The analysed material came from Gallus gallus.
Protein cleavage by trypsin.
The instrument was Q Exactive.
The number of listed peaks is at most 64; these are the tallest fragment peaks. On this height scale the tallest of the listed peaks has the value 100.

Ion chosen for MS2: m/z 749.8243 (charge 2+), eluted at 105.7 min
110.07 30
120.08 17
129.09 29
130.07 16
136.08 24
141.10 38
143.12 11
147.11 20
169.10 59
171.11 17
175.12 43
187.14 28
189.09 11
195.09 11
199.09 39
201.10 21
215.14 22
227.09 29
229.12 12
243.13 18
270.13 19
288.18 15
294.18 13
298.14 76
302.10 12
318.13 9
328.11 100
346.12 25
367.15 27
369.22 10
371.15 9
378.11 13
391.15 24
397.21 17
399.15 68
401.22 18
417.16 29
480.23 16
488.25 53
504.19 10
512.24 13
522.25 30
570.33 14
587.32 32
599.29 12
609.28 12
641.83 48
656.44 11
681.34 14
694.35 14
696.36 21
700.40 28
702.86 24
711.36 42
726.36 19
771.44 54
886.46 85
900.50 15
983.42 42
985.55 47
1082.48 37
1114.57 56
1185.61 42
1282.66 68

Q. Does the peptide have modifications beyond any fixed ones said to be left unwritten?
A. Yes. To be listed: acetylation on the N-terminus and methylthio (MMTS) blocking on C12.

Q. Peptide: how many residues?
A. It has 14 residues.

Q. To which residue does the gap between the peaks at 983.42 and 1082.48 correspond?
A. For a gap of 99.06, the match is valine (V), with residue mass 99.07.

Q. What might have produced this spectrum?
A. (+42.01)-SDTAVDTSAEIC(+45.99)AK - 0.99

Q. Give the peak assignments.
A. {"147.11": "y1", "367.15": "y3", "480.23": "y4", "609.28": "y5", "983.42": "y9", "1082.48": "y10", "346.12": "b3", "417.16": "b4", "328.11": "b3-H2O", "399.15": "b4-H2O", "318.13": "a3"}

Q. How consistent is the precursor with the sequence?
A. The m/z calculates to 749.8236, so the error is +0.9 ppm.